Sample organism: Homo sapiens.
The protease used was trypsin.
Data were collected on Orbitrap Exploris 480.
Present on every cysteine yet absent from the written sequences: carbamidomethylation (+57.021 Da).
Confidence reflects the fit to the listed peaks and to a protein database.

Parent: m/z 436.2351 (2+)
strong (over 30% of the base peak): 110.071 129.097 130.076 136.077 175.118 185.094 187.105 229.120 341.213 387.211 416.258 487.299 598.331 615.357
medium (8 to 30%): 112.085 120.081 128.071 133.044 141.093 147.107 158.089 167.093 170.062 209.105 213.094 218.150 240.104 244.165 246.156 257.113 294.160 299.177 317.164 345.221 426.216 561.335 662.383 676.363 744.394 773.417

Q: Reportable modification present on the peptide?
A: Yes. Reportable: an acetaldehyde adduct on the N-terminus.

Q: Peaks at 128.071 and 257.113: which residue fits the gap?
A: Delta = 129.042; match: glutamate (E) (residue mass 129.043).

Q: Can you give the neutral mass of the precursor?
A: By the relation M = (m/z − 1.00728) × 2, M is 870.456 Da.

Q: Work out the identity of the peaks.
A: {"615.357": "y_6", "487.299": "y_5", "175.118": "y_1", "229.120": "a_2", "416.258": "y_4", "598.331": "y_6-NH3", "257.113": "b_2", "246.156": "y_2", "744.394": "y_7", "345.221": "y_3", "158.089": "y_1-NH3", "128.071": "b_1", "112.085": "R-NH3 immonium"}

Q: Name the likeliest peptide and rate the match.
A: (+26.02)-TEQAAVAR
ID confidence: high
Close rivals: none in contention

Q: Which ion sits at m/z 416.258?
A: m/z 416.258: y_4, the last 4 residues (AVAR), charge 1+.

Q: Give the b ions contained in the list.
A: b1 and b2.

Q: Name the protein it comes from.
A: Coagulation factor XII (F12, P00748), residues 153 to 160.

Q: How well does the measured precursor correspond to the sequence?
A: Since the calculated m/z is 436.2352, the error works out to -0.3 ppm.